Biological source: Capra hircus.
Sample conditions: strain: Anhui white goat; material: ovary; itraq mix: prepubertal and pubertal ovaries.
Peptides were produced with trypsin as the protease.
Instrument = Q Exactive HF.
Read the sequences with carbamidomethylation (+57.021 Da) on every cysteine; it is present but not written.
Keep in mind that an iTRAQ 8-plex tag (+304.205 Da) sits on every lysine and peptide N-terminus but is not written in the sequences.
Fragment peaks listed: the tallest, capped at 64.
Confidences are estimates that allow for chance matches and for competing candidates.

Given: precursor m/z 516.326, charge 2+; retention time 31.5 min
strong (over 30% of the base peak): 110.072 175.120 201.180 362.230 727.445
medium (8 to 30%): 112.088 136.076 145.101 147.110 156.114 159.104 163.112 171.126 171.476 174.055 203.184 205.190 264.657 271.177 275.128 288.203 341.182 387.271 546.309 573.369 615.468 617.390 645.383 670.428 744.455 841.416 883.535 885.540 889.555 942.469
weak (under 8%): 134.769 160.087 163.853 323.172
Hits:
* GPSVVLR, probability 0.99
Precursor neutral mass: 1030.637 Da
Ion assignments:
175.12,y_1 +R
288.20,y_2 +L
387.27,y_3 +V
573.37,y_5 +SV
670.43,y_6 +P
362.23,b_1 +G
546.31,b_3 +PS
645.38,b_4 +V
744.46,b_5 +V
271.18,y_2-NH3
617.39,a_4
112.09,imm(R-NH3)